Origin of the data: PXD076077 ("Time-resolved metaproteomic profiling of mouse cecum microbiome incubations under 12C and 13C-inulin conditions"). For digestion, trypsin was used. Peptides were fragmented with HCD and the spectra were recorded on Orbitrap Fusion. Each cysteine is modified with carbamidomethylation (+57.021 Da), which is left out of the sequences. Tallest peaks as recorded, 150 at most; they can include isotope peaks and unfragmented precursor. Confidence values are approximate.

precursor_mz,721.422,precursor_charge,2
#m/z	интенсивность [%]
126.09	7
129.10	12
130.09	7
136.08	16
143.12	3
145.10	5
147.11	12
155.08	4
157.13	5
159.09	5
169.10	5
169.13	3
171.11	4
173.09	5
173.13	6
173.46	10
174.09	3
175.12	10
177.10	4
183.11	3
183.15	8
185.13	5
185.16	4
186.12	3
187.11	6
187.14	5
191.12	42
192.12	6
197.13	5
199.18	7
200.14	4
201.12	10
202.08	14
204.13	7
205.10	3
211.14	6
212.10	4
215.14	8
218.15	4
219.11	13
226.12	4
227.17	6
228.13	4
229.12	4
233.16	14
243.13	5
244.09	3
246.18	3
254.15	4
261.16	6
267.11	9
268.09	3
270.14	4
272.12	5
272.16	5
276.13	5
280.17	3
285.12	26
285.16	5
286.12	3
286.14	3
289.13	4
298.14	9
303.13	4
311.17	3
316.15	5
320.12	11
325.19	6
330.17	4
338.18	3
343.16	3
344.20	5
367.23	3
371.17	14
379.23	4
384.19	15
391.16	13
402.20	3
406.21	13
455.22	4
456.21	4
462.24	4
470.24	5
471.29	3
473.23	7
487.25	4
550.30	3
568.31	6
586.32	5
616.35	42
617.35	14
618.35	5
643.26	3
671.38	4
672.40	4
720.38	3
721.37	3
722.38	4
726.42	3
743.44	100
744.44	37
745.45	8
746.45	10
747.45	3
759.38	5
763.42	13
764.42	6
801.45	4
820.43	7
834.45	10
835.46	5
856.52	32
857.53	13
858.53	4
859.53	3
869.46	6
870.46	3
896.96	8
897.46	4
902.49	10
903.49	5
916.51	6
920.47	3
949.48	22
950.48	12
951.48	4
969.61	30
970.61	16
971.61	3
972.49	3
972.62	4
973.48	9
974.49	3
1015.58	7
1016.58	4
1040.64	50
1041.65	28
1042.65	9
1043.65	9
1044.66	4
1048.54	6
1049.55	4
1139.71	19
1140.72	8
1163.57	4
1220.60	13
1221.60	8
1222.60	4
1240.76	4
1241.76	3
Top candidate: NSTVALIPASILSR
Reliability: confident, 99%
Elemental formula: C63H112N18O20; Intensity explained: 39%; Cleavages seen: 7 of 13; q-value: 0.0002; Precursor neutral mass: 1440.829 Da
Identified fragments:
174.09,a2
175.12,y1
202.08,b2
254.15,internal TVA-H2O
272.16,internal TVA
285.12,b3-H2O
286.12,b3-H2O isotope
303.13,b3
384.19,b4-H2O
402.20,b4
455.22,b5-H2O
456.21,b5-NH3
471.29,y4-NH3
473.23,b5
568.31,b6-H2O
586.32,b6
726.42,y7-NH3
743.44,y7
744.44,y7 isotope
745.45,y7 2nd isotope
856.52,y8
857.53,y8 isotope
858.53,y8 2nd isotope
859.53,y8 3rd isotope
969.61,y9
970.61,y9 isotope
971.61,y9 2nd isotope
972.62,y9 3rd isotope
1040.64,y10
1041.65,y10 isotope
1042.65,y10 2nd isotope
1043.65,y10 3rd isotope
1139.71,y11
1140.72,y11 isotope
1240.76,y12
1241.76,y12 isotope